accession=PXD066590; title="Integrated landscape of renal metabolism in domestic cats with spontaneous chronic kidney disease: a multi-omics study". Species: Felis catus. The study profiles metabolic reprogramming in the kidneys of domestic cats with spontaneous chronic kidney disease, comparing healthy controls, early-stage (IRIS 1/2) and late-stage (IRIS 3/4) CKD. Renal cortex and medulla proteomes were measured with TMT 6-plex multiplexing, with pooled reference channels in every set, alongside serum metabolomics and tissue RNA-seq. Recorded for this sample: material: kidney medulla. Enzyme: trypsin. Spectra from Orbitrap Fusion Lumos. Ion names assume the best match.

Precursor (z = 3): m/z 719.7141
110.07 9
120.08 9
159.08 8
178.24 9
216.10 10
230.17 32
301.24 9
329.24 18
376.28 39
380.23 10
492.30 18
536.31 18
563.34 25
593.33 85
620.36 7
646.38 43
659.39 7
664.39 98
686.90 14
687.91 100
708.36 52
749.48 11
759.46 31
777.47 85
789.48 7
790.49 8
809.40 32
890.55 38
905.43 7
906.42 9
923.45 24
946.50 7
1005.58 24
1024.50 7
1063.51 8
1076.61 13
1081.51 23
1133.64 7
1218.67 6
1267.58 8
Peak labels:
- 376.28: y1
- 536.31: y2
- 593.33: y3
- 708.36: y4
- 809.40: y5
- 923.45: y6
- 1024.50: y7
- 1081.51: y8
- 1267.58: y10
- 329.24: b1
- 492.30: b2
- 563.34: b3
- 664.39: b4
- 777.47: b5
- 890.55: b6
- 1005.58: b7
- 1076.61: b8
- 1133.64: b9
- 905.43: y6-18
- 906.42: y6-17
- 1063.51: y8-18
- 646.38: b4-18
- 759.46: b5-18
- 301.24: a1
- 749.48: a5
- 159.08: internal GT
- 216.10: internal TN
- 230.17: cleaved tag
First choice: [TMT6plex]-VYATILN[Deamidated]AGTNTDGC[Carbamidomethyl]K[TMT6plex]
Conf.: firm, 99%
Not ruled out: none close
Modifications: a TMT 6/10/11-plex tag on the N-terminus, deamidation on N7, carbamidomethylation on C15 and a TMT 6/10/11-plex tag on K16; Monoisotopic mass: 2156.1189 Da; Mass error: +0.7 ppm; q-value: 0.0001; Taxon: Felis catus